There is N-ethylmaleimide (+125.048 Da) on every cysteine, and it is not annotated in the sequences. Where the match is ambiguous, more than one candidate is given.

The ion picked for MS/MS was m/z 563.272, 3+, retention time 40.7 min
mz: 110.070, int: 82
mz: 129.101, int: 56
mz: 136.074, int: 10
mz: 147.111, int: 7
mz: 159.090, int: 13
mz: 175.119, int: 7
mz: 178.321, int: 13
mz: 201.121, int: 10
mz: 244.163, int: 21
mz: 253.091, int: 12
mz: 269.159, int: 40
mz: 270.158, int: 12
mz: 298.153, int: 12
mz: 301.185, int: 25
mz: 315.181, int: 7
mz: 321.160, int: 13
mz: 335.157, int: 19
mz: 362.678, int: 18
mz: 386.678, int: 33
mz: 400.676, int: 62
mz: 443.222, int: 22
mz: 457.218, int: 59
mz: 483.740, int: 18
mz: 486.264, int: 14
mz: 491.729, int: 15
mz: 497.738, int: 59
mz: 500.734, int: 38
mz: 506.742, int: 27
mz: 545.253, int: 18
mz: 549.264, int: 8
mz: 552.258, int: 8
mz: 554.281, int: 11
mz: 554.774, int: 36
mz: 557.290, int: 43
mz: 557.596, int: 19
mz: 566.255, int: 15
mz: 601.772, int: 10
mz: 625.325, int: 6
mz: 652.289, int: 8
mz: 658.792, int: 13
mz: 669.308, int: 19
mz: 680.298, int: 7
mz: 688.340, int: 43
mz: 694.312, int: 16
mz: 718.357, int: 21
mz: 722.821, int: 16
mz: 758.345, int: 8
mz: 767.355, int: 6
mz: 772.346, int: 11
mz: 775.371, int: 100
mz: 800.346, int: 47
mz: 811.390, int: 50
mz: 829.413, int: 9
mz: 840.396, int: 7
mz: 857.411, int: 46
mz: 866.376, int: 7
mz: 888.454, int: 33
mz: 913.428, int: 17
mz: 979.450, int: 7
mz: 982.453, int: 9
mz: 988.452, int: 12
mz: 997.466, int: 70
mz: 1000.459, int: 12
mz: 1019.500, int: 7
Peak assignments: 147.11 -> y1, 244.16 -> y2, 301.19 -> y3, 486.26 -> y5, 688.34 -> y7, 775.37 -> y8, 888.45 -> y9, 1019.50 -> y10, 718.36 -> y13++, 253.09 -> b2, 669.31 -> b5, 335.16 -> b5++, 800.35 -> b6, 400.68 -> b6++, 913.43 -> b7, 457.22 -> b7++, 1000.46 -> b8, 500.73 -> b8++, 566.26 -> b9++, 601.77 -> b10++, 658.79 -> b11++, 694.31 -> b12++, 722.82 -> b13++, 129.10 -> y1-H2O, 758.35 -> y8-NH3, 767.36 -> y14-NH3++, 982.45 -> b8-H2O, 491.73 -> b8-H2O++, 772.35 -> a6, 557.60 -> p-NH3+++, 201.12 -> int LS, 110.07 -> Imm-H, 136.07 -> Imm-Y
Hits:
1. HDRPYMLSMANAGPK (0.99)
Mods: none; Chemical formula: C72H114N22O21S2; Calculated mass: 1686.7970 Da; Precursor neutral mass: 1686.794 Da; Residues whose order the peaks leave open: H1-D2, R3-Y5

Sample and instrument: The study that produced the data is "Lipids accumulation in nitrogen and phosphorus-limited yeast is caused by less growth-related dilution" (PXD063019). The study's record names Yarrowia lipolytica and Rhodotorula toruloides. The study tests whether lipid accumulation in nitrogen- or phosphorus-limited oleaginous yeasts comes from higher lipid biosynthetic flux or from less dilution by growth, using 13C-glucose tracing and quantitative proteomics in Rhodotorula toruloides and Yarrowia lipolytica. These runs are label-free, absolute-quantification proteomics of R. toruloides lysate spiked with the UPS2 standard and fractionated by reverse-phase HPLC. Conditions of this sample: strain: IFO0880; material: cells; method: label-free data-dependent acquisition, Orbitrap Fusion Lumos. The protein sample was treated with trypsin for digestion. The spectra were recorded with HCD fragmentation.